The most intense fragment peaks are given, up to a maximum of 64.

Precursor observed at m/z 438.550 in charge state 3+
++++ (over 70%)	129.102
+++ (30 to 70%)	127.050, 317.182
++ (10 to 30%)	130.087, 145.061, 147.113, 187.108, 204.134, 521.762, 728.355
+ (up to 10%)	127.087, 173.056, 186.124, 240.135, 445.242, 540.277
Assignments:
* 147.113 = y1
* 204.134 = y2
* 317.182 = y3
* 445.242 = y5
* 728.355 = y8
* 521.762 = y11^2
* 173.056 = b2
* 129.102 = y1-18
* 130.087 = y1-17
* 186.124 = y2-18
* 187.108 = y2-17
* 145.061 = a2
Peptide matches:
  GDVGEKGPEGAP[Oxidation]GK, probability 0.90
Matched intensity: 82%
Bond coverage: 7 of 13
Source protein: Collagen alpha-1(II) chain (COL2A1, P02458)
Position in protein: 768-781
Stretches of unproven order: G1-D2, G4-K6, G7-E9, G10-A11

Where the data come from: The sample under study is from Homo sapiens. Laser capture microdissection of IFM or fascicle from 8 µm longitudinal sections, in-solution tryptic digestion, nanoLC (Ultimate 3000) on Q Exactive Orbitrap MS/MS. The sample: material: Achilles tendon; extract: fascicle (laser capture). Proteolysis: trypsin. These spectra were measured on Q Exactive.